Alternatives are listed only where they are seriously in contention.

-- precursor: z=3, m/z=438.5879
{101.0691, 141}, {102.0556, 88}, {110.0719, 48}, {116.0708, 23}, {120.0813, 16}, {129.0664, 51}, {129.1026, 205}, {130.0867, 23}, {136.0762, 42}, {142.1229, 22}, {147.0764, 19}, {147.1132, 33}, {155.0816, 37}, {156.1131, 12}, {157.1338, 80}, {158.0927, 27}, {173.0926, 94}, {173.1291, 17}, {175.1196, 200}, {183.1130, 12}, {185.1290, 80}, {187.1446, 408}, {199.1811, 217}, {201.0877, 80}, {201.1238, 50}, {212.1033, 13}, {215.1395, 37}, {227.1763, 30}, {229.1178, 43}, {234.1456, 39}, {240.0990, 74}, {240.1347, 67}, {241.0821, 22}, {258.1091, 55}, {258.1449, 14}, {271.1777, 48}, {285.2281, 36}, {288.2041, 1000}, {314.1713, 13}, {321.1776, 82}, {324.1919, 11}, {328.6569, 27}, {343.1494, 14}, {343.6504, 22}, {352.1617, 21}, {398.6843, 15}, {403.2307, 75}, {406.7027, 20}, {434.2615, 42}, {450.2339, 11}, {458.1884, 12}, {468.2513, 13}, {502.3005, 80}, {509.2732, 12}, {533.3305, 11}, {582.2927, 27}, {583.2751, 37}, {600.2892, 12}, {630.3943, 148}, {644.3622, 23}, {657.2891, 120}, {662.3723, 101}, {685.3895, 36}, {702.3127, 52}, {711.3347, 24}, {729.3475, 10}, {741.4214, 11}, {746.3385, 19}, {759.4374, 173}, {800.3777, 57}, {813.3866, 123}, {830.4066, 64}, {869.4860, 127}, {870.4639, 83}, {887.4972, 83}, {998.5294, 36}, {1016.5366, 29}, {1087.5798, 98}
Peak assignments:
175.1196  y1
288.2041  y2
403.2307  y3
502.3005  y4
630.3943  y5
759.4374  y6
887.4972  y7
1016.5366  y8
1087.5798  y9
227.1763  b2
158.0927  y1-NH3
271.1777  y2-NH3
741.4214  y6-H2O
869.4860  y7-H2O
870.4639  y7-NH3
998.5294  y8-H2O
199.1811  a2
157.1338  int LA-CO
173.0926  int AE-CO
185.1290  int LA
201.0877  int AE
201.1238  int DI-CO
229.1178  int DI
240.0990  int EQ-H2O
240.1347  int EK-H2O
258.1091  int EQ
258.1449  int EK
314.1713  int LAE
458.1884  int AEQE
102.0556  immonium E
Peptide call: ILAEQEKVDIR, 0.75 / LLAEQEKVDIR, 0.25
Mass alone cannot separate the I and L versions.
Apparently also in the isolation window: TIEVLSSK (2+), giving y1 147.1132, b2 215.1395, y2 234.1456, y3 321.1776, y4 434.2615, y5 533.3305, y6 662.3723

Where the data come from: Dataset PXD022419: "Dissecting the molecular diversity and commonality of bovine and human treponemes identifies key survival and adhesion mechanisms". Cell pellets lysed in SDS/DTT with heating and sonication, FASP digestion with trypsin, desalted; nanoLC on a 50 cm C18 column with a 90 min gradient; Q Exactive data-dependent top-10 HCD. Protein cleavage by trypsin. The data come from Q Exactive.